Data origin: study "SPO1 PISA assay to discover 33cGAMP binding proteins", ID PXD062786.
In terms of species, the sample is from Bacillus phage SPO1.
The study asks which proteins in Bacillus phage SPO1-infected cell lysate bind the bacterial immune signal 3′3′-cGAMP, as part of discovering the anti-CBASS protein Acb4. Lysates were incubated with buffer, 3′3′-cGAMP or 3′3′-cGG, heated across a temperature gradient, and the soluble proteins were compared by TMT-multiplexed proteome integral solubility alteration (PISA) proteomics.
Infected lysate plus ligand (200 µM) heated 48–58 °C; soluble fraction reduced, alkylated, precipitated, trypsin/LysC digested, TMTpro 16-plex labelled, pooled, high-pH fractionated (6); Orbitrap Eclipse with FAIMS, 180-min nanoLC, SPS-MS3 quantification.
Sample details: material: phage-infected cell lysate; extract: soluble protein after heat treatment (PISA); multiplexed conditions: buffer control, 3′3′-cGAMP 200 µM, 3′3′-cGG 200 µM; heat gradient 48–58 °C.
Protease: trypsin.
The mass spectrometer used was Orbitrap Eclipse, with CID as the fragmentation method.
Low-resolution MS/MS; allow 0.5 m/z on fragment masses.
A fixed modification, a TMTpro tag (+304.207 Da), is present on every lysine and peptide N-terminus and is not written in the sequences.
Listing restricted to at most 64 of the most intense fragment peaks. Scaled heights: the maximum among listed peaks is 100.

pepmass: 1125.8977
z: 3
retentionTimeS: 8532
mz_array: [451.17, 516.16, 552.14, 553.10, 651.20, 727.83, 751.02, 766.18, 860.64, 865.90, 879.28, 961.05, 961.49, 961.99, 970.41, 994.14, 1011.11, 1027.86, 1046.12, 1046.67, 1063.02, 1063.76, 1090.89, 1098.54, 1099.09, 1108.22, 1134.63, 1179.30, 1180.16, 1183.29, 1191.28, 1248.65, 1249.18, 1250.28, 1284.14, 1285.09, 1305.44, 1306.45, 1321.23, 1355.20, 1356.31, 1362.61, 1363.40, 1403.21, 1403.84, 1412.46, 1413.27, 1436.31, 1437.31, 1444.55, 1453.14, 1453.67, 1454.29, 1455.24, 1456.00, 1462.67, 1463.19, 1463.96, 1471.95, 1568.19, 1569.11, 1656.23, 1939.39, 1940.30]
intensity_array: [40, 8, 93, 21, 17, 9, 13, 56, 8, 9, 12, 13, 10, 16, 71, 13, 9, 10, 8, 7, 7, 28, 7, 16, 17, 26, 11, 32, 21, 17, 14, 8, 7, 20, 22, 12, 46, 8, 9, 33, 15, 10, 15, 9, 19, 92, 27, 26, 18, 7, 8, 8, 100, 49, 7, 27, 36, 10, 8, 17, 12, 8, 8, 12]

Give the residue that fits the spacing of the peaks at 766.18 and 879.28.
The gap amounts to 113.10; the matching residue is leucine or isoleucine (L/I) at residue mass 113.08.

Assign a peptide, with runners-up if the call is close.
EM(ox)GIDGM(ox)LTAVNSGQVDAAANDIDVTK
Posterior probability: 0.99

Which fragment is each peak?
y1 (451.17) | y2 (552.14) | y3 (651.20) | y4 (766.18) | y5 (879.28) | y6 (994.14) | y7 (1108.22) | y8 (1179.30) | y9 (1250.28) | y10 (1321.23) | y14 2+ (860.64) | y17 2+ (1011.11) | y18 2+ (1046.12) | y26 2+ (1471.95) | b4 (751.02) | b8 (1183.29) | b9 (1284.14) | b10 (1355.20) | b11 (1454.29) | b16 2+ (970.41) | b17 2+ (1027.86) | b18 2+ (1063.76) | b19 2+ (1099.09) | b20 2+ (1134.63) | b21 2+ (1191.28) | b22 2+ (1248.65) | b23 2+ (1305.44) | b24 2+ (1363.40) | b25 2+ (1412.46) | b26 2+ (1463.19) | y16 2+ or b16-H2O 2+ (961.05) | y11 or b11-H2O (1436.31) | y2 isotope (553.10) | y8 isotope (1180.16) | b9 isotope (1285.09) | b10 isotope (1356.31) | b11 isotope (1455.24)